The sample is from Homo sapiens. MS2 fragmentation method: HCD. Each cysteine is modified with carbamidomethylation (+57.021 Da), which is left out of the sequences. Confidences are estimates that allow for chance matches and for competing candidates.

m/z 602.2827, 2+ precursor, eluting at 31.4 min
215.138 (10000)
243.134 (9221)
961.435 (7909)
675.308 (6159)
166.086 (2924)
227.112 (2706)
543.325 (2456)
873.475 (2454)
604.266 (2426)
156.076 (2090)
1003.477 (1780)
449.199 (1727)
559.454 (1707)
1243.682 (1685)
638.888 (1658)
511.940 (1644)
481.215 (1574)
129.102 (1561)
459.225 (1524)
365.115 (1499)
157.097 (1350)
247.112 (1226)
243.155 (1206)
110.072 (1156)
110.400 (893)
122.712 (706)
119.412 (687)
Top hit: LESAQATFQ(deam)AH
Estimated confidence: 99%
Calculated mass: 1202.5568 Da | Share of listed intensity explained: 63% | Source protein: Arfaptin-2 (ARFIP2, P53365) | Observed mass: 1202.551 Da | Stretches of unproven order: L1-E2, S3-Q5, T7-Q9
Interpreted peaks: 110.072 imm(H); 156.076 y1; 215.138 a2; 227.112 y2; 243.134 b2; 449.199 internal ATFQ(deam); 481.215 y9 2+; 604.266 y5; 675.308 y6; 961.435 y9